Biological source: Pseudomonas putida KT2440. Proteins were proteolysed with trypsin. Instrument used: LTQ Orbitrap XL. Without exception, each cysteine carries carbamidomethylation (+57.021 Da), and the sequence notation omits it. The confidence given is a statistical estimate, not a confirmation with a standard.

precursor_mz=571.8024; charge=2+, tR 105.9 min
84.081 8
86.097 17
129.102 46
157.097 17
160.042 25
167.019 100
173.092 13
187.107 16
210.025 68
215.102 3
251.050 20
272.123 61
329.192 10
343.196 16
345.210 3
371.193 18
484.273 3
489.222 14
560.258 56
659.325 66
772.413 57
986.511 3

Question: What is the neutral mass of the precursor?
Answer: Evaluating 2 × (m/z − 1.00728) gives 1141.590 Da.

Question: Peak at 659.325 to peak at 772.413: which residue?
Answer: Spacing 113.088 -> leucine or isoleucine (L/I), residue mass 113.084.

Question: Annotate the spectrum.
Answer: y3 = 329.192, y4 = 489.222, y5 = 560.258, y6 = 659.325, y7 = 772.413, y9 = 986.511, b2 = 157.097, b3 = 272.123, b4 = 371.193, b5 = 484.273, a2 = 129.102, a4 = 343.196, int VD-CO = 187.107, int VD = 215.102, imm(L/I) = 86.097

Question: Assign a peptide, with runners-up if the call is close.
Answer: GVDVLVACPGR
Match probability: 99%

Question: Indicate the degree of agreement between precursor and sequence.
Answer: A theoretical m/z of 571.8030 puts the error at -1.0 ppm.

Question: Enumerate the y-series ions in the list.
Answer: y3, y4, y5, y6, y7 and y9.

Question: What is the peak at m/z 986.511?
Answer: At m/z 986.511 the ion is y9, which denotes the last 9 residues (DVLVACPGR), charge 1+.

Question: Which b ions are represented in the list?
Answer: b2, b3, b4 and b5.